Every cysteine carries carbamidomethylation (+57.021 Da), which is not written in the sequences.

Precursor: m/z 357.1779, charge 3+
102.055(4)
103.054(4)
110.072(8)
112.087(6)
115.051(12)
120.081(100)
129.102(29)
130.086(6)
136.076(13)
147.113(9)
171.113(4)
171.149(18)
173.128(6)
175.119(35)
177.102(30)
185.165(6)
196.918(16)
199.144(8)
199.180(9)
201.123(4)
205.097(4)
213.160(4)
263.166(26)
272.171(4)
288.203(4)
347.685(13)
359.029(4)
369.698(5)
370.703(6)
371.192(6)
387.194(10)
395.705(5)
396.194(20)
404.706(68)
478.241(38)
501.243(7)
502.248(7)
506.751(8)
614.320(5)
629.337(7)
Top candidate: GGFNTFRDR - 99%
Mods: none
Formula: C46H68N16O14
Monoisotopic mass: 1068.5101 Da
Mass error: +1.7 ppm
Explained intensity: 58%
Protein's organism: Homo sapiens
Neutral mass: 1068.512 Da
Residues the ladder does not order: T5-D8
Interpreted peaks: imm R-NH3 = 112.087, b2 = 115.051, imm F = 120.081, y1 = 175.119, int GF-CO = 177.102, int GF = 205.097, y5++ = 347.685, y6-H2O++ = 395.705, y6-NH3++ = 396.194, y6++ = 404.706, y7++ = 478.241, y8++ = 506.751

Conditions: The sample analysed here came from Homo sapiens. The sample: strain: HEK293T; medium: DMEM with 10% fetal calf serum and 2 mM glutamine; method: Q Exactive, HCD, label-free. Peptides were produced with trypsin as the protease. The experiment used HCD for fragmentation.